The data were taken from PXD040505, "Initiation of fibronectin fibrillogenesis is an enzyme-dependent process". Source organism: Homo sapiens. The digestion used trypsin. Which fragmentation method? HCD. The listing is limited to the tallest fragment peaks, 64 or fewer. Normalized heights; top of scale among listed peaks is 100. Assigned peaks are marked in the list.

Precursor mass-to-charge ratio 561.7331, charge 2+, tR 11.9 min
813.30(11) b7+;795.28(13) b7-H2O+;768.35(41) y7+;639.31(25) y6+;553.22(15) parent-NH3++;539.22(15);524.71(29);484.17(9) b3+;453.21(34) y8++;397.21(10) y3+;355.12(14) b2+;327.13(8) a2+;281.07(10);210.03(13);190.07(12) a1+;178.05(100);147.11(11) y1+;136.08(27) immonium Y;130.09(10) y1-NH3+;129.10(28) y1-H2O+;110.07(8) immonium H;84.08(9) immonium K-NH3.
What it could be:
1. (cam)-C(cam)HEGGQSYK: medium
2. C(cam)H(cam)EGGQSYK: very low
The fragments leave the site open.
Neutral mass: 1121.452 Da